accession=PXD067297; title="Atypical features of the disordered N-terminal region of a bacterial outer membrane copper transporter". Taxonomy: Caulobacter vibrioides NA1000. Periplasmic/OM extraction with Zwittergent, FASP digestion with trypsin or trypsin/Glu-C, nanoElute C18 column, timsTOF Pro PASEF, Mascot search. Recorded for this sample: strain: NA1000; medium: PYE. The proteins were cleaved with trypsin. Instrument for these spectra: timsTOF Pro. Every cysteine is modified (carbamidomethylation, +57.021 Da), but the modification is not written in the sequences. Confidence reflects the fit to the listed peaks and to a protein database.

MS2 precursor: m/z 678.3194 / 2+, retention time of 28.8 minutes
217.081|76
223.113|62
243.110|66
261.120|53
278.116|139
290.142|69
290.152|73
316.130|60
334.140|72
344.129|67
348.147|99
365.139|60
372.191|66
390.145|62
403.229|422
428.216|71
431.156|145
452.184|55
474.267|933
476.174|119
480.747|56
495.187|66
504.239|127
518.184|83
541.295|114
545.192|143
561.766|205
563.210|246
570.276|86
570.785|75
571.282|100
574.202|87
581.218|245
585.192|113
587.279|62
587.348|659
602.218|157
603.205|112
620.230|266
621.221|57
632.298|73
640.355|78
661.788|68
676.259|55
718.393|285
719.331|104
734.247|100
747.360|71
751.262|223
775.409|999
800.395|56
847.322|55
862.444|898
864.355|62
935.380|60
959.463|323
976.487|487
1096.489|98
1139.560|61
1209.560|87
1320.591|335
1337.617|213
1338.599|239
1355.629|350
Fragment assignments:
217.081: b2
290.142: y2
390.145: int(NSGM)
403.229: y3
474.267: y4
476.174: b4-H2O
561.766: y10-NH3^2
563.210: b5-H2O
570.276: y10^2
581.218: b5
587.348: y5
620.230: b6-H2O
621.221: b6-NH3
718.393: y6
751.262: b7-H2O
775.409: y7
862.444: y8
864.355: b8-H2O
935.380: b9-H2O
959.463: y9-NH3
976.487: y9
1139.560: y10
1209.560: y11-NH3
1355.629: prec
Top candidate: ESYNSGMIALDR, 99%
Chemical formula: C56H90N16O21S
Calculated mass: 1354.6187 Da
Mass error: +4.1 ppm
Intensity explained: 65%
Backbone bonds with an ion: 9 of 11
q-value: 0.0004
Protein: TonB dependent receptor (CCNA_02743, A0A0H3C9W4)
Location: 433-444
Species: Caulobacter vibrioides
Precursor neutral mass: 1354.624 Da
Stretches of unproven order: E1-S2, D11-R12